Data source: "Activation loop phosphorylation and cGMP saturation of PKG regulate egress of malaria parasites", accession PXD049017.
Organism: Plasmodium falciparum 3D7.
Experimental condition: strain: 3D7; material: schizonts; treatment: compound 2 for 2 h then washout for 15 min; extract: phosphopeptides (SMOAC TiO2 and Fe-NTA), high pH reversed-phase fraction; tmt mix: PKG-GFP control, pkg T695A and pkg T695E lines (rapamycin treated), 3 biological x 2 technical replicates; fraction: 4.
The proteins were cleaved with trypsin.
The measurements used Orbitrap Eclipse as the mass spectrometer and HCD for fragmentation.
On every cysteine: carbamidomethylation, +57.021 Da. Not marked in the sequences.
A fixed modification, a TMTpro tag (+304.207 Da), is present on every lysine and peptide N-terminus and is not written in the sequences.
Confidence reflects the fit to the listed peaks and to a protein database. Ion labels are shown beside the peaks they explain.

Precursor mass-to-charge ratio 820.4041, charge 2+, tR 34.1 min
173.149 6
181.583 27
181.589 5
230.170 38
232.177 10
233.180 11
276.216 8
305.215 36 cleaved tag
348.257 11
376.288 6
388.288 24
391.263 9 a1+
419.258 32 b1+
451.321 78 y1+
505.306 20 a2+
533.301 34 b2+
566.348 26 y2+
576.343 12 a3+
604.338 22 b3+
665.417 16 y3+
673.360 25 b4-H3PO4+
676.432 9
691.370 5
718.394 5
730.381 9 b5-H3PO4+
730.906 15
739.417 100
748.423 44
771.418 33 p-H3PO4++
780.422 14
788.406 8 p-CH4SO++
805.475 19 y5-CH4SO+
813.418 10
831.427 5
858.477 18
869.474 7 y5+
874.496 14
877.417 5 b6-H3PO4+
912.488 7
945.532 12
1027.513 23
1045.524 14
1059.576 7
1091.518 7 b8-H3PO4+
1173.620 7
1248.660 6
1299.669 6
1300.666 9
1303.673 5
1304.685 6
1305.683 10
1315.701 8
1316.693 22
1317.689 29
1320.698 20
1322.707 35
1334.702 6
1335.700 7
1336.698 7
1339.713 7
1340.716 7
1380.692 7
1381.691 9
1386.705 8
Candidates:
  NNAS(+79.97)GM(+15.99)VDK	confident, 99%
Modified residues: phosphorylation on S4 and oxidation on M6; Precursor mass error: +0.2 ppm; Matched intensity: 37%; Bond coverage: 7 of 8; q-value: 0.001; Neutral mass: 1638.794 Da; Residues the ladder does not order: G5-M6